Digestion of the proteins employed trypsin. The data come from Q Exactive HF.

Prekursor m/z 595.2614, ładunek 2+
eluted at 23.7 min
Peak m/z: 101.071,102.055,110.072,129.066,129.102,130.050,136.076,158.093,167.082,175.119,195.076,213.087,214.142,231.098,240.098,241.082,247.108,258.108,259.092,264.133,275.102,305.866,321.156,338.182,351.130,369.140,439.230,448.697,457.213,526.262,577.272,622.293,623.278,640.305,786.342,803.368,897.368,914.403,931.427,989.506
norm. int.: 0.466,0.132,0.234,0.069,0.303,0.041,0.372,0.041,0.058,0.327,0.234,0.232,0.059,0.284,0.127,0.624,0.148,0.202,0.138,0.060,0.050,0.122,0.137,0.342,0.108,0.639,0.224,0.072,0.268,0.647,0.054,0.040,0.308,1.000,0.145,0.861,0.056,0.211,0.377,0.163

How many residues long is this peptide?
Its length is 9 residues.

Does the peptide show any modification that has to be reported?
No modifications to list.

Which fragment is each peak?
imm Q 101.071
a1 102.055
imm Y 136.076
y1-NH3 158.093
y1 175.119
a2 231.098
int EQ-H2O 240.098
b2-H2O 241.082
int EQ 258.108
b2 259.092
y2-NH3 321.156
y2 338.182
b3-H2O 369.140
y3 439.230
y7-H2O^2+ 457.213
y4 526.262
y5-H2O 622.293
y5-NH3 623.278
y5 640.305
y6-NH3 786.342
y6 803.368
y7-NH3 914.403
y7 931.427

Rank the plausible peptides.
- EEQYNSTYR | 0.99

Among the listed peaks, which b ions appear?
b2.

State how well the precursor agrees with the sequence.
Against the calculated m/z of 595.2596, the error is +3.0 ppm.